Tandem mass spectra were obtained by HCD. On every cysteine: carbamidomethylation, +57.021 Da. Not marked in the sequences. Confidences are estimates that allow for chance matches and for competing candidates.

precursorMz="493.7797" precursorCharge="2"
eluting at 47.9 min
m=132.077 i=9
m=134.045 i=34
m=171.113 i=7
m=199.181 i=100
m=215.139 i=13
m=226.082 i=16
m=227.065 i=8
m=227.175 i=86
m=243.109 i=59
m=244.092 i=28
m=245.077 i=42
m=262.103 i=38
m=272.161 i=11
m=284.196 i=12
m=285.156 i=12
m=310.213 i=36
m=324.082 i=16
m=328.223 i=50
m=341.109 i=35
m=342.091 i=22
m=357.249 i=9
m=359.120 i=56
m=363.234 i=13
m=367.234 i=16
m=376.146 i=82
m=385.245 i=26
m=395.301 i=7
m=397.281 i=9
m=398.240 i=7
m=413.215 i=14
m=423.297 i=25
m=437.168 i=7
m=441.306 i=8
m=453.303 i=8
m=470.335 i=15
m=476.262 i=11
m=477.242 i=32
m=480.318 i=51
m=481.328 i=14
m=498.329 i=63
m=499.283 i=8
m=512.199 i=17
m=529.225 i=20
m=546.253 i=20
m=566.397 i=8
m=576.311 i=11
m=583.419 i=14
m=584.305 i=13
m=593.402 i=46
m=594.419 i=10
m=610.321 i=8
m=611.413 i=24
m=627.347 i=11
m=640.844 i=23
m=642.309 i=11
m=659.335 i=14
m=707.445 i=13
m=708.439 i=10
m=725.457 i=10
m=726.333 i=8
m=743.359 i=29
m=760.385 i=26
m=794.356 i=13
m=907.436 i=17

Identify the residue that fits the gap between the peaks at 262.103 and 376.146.
It works out to 114.043, which fits asparagine (N) (residue mass 114.043).

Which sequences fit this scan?
ILTLGLNQD
Reliability: 99%

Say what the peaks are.
134.045 is y1, 171.113 is int. LG, 199.181 is a2, 215.139 is int. LT, 227.175 is b2, 243.109 is int. NQ, 244.092 is y2-H2O, 245.077 is y2-NH3, 262.103 is y2, 272.161 is int. TLG, 284.196 is int. LGL, 285.156 is int. GLN, 310.213 is b3-H2O, 328.223 is b3, 359.120 is y3-NH3, 376.146 is y3, 385.245 is int. LTLG, 398.240 is int. LGLN, 413.215 is int. GLNQ, 423.297 is b4-H2O, 441.306 is b4, 470.335 is a5, 480.318 is b5-H2O, 498.329 is b5, 529.225 is y5-NH3, 546.253 is y5, 583.419 is a6, 593.402 is b6-H2O, 611.413 is b6, 642.309 is y6-NH3, 659.335 is y6, 707.445 is b7-H2O, 725.457 is b7, 743.359 is y7-NH3, 760.385 is y7

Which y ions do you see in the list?
y1, y2, y3, y5, y6 and y7.

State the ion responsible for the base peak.
m/z 199.181 is identified as a2, representing the first 2 residues (IL), charge 1+, minus CO.